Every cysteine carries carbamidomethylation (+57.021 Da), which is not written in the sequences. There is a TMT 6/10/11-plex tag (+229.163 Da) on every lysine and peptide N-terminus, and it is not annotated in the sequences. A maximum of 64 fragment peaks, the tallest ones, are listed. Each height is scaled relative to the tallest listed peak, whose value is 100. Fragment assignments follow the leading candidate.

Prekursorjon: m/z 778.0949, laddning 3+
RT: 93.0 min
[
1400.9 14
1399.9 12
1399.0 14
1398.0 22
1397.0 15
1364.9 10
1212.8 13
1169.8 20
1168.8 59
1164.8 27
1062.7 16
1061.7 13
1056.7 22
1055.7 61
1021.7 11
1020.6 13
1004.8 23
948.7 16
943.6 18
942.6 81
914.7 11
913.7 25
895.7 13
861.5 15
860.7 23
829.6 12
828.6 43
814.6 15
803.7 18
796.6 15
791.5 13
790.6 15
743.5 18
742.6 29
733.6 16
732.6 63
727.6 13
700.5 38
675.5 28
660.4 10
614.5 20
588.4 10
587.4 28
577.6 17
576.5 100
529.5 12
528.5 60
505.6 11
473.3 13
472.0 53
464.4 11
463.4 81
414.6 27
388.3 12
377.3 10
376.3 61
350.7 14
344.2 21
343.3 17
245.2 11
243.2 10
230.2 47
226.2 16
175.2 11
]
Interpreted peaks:
ion	m/z
y1 +K	376.3
y2 +S	463.4
y3 +I	576.5
y4 +V	675.5
y5 +G	732.6
y6 +A	803.7
y7 +G	860.7
y9 +GS	1004.8
y10 +C	1164.8
b1 +N	344.2
b2 +E	473.3
b3 +N	587.4
b4 +L	700.5
b5 +Q	828.6
b6 +N	942.6
b6++	472.0
b7 +L	1055.7
b7++	528.5
b8 +L	1168.8
y1 13C	377.3
y2 13C	464.4
y3 13C	577.6
b3 13C	588.4
y5 13C	733.6
y7 13C	861.5
b6 13C	943.6
b7 13C	1056.7
b8 13C	1169.8
ID: NENLQNLLCGSGAGVISK (near certain, 99%)
Mods: only the fixed ones; Elemental formula: C93[13C]8H172N26[15N]2O32S; Explained intensity: 64%; Bond coverage: 16 of 17; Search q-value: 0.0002; Source protein: Mitochondrial thiamine pyrophosphate carrier (SLC25A19, Q9HC21); Organism: Homo sapiens; Observed mass: 2331.263 Da

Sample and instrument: The sample is from Homo sapiens. The proteins were cleaved with trypsin. How were the spectra acquired? On Orbitrap Fusion, using HCD. Fragment tolerance: 0.5 m/z.